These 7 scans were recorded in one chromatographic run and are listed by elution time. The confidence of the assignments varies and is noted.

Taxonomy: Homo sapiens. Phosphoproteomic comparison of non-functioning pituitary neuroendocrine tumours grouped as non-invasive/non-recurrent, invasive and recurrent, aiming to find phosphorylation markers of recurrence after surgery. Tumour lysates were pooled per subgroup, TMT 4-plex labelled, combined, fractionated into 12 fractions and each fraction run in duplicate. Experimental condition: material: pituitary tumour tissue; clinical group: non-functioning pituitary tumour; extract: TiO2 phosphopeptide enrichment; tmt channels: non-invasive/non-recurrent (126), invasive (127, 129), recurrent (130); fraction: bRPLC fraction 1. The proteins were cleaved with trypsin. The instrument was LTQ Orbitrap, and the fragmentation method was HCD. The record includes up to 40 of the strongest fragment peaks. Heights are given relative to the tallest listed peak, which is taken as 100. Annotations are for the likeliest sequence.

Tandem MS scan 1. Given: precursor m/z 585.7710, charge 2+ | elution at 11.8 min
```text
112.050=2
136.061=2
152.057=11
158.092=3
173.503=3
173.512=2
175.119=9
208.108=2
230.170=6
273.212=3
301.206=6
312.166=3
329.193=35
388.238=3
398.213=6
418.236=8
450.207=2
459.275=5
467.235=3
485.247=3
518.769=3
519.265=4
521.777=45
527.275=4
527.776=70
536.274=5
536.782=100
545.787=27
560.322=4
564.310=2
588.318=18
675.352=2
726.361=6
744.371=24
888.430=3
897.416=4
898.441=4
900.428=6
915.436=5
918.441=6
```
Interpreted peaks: y1 +R (175.119), y3 +PG (329.193), b1 +(+229.16)-A (301.206), b2 +S (388.238), b3 +A (459.275), b4 +E (588.318), b5 +S (675.352), y1-NH3 (158.092), y3-NH3 (312.166), y4-H3PO4 (398.213), y5-H3PO4 (485.247), b6-H3PO4 (744.371), b8-H3PO4 (898.441), a1 (273.212), a4 (560.322), p-H3PO4^2 (536.782), whole tag (230.170)
Peptide matches: {"(+229.16)-ASAESS(+79.97)PGR": "firm"}

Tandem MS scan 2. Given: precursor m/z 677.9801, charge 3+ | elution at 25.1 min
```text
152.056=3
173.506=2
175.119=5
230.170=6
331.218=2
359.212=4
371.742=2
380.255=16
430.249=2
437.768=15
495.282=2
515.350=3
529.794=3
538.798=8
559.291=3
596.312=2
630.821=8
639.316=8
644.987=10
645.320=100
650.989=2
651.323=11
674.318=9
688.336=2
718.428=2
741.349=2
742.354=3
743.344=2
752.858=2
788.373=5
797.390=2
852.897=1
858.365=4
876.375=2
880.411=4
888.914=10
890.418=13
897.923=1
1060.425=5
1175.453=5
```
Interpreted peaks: y1 +R (175.119), y4^2 +NIK(+229.16) (380.255), y5^2 +D (437.768), y6^2 +D (495.282), y7^2 +S (538.798), y8^2 +D (596.312), b1 +(+229.16)-E (359.212), b2 +A (430.249), b3 +E (559.291), b4 +D (674.318), y2-NH3 (515.350), y4-NH3^2 (371.742), y7-H2O^2 (529.794), y9-H3PO4^2 (630.821), y10-H3PO4^2 (688.336), y11-H3PO4^2 (752.858), y12-H3PO4^2 (788.373), b5-H3PO4 (743.344), b6-H3PO4 (858.365), b8-H3PO4 (1060.425), b9-H3PO4 (1175.453), a1 (331.218), p-H3PO4^3 (645.320), whole tag (230.170)
Peptide matches: {"(+229.16)-EAEDS(+79.97)DSDDNIK(+229.16)R": "fair", "(+229.16)-EAEDSDS(+79.97)DDNIK(+229.16)R": "speculative"}
Same sequence; the site is what is uncertain.

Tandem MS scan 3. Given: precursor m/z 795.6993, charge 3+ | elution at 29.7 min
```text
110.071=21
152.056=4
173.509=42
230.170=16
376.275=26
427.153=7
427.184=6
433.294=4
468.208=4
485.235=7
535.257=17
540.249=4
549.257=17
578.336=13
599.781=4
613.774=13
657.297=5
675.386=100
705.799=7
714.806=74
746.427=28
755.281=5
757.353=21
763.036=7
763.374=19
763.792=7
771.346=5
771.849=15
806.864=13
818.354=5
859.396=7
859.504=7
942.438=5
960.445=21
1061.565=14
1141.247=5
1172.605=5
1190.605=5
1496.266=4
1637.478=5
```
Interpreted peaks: y1 +K(+229.16) (376.275), y3 +SD (578.336), y4 +P (675.386), y5 +A (746.427), y6 +L (859.504), y8 +SD (1061.565), y9 +E (1190.605), b12^2 (763.792), y9-H2O (1172.605), b7-H3PO4 (859.396), b8-H3PO4 (960.445), b9-H3PO4^2 (549.257), b10-H3PO4^2 (613.774), b11-H3PO4^2 (657.297), b12-H3PO4^2 (714.806), b13-H3PO4^2 (771.346), b14-H3PO4^2 (806.864), p-H3PO4^3 (763.036), imm(H) (110.071), whole tag (230.170), p-H3PO4^3 13C (763.374)
Peptide matches: {"(+229.16)-GS(+79.97)ETGSETHESDLAPSDK(+229.16)": "speculative", "(+229.16)-GSET(+79.97)GSETHESDLAPSDK(+229.16)": "speculative", "(+229.16)-GSETGS(+79.97)ETHESDLAPSDK(+229.16)": "speculative"}
Same sequence; the site is what is uncertain.

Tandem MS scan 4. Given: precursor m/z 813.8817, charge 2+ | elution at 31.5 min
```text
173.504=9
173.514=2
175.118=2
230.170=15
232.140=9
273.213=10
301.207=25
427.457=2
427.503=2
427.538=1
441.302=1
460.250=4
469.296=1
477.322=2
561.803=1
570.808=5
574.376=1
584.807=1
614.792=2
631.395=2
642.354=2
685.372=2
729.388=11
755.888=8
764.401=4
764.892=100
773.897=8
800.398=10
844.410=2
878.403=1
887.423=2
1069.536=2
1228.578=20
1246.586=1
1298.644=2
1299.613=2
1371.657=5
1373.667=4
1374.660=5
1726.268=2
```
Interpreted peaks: y1 +R (175.118), y2 +G (232.140), y4 +VE (460.250), b1 +(+229.16)-A (301.207), b3 +PA (469.296), b5 +SE (685.372), b6 +D (800.398), b7 +S (887.423), y6-H3PO4 (642.354), y7-H3PO4 (729.388), y8-H3PO4 (844.410), y12-H3PO4 (1228.578), y12-H3PO4^2 (614.792), b9-H3PO4 (1069.536), a1 (273.213), a3 (441.302), p-H3PO4^2 (764.892), whole tag (230.170)
Peptide matches: {"(+229.16)-APASEDSLS(+79.97)VEGR": "firm"}

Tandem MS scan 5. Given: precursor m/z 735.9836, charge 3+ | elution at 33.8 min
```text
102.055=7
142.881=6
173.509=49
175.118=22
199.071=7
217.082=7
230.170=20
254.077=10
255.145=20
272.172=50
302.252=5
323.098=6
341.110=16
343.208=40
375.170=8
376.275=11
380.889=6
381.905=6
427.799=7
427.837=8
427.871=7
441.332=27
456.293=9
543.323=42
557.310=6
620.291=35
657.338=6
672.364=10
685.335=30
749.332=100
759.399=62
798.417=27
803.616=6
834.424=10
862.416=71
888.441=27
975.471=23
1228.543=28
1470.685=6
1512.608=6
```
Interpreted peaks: y1 +R (175.118), y2 +P (272.172), y3 +A (343.208), y4 +L (456.293), y5 +S (543.323), y6 +E (672.364), y7 +S (759.399), y8 +E (888.441), y9 +S (975.471), b3 +(+229.16)-M(+15.99)NE (620.291), b4 +E (749.332), b5 +I (862.416), y2-NH3 (255.145), b4-CH4SO (685.335), b5-CH4SO (798.417), a5 (834.424), internal SE-H2O (199.071), internal SE (217.082), imm(E) (102.055), whole tag (230.170)
Peptide matches: {"(+229.16)-M(+15.99)NEEISS(+79.97)DSESESLAPR": "fair", "(+229.16)-M(+15.99)NEEIS(+79.97)SDSESESLAPR": "speculative"}
Same sequence; the site is what is uncertain.

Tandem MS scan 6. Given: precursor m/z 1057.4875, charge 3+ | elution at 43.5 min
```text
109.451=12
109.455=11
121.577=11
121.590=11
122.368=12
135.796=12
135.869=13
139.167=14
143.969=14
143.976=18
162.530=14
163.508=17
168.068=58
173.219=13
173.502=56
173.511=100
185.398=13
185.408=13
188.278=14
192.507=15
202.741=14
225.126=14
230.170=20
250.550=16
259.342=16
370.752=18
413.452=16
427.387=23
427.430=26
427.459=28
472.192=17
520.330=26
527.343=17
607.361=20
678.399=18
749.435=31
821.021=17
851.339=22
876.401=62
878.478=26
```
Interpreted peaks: y3 +SGK(+229.16) (520.330), y4 +S (607.361), y5 +A (678.399), y6 +A (749.435), y7 +E (878.478), b11-H3PO4^2 (876.401), whole tag (230.170)
Peptide matches: {"(+229.16)-SK(+229.16)FDS(+79.97)DEEEEDTENVEAASSGK(+229.16)": "tentative", "(+229.16)-S(+79.97)K(+229.16)FDSDEEEEDTENVEAASSGK(+229.16)": "speculative"}
Same sequence; the site is what is uncertain.

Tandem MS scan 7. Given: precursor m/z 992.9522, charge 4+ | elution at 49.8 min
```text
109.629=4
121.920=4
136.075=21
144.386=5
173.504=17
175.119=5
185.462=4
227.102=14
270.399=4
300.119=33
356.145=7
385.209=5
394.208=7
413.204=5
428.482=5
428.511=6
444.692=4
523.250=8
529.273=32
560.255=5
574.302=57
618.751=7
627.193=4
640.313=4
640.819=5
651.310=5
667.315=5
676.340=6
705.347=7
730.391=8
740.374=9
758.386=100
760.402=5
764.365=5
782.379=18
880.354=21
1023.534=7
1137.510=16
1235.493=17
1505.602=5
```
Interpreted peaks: y1 +R (175.119), y4 +PQE (529.273), y7 +PSS(+79.97) (880.354), y10 +PEE (1235.493), b3 +(+229.16)-ESQ (574.302), b5 +PS (758.386), b8 +PPA (1023.534), y7-H3PO4 (782.379), y10-H3PO4 (1137.510), b5-H2O (740.374), a5 (730.391), internal PE (227.102), internal PSD (300.119), internal PEE (356.145), internal PPAQ (394.208), internal PSDL (413.204), internal PPAQE (523.250), imm(Y) (136.075)
Peptide matches: {"(+229.16)-ESQPSPPAQEAGYSTLAQSYPSDLPEEPSS(+79.97)PQER": "tentative", "(+229.16)-ESQPSPPAQEAGYSTLAQSYPSDLPEEPS(+79.97)SPQER": "speculative"}
Same sequence; the site is what is uncertain.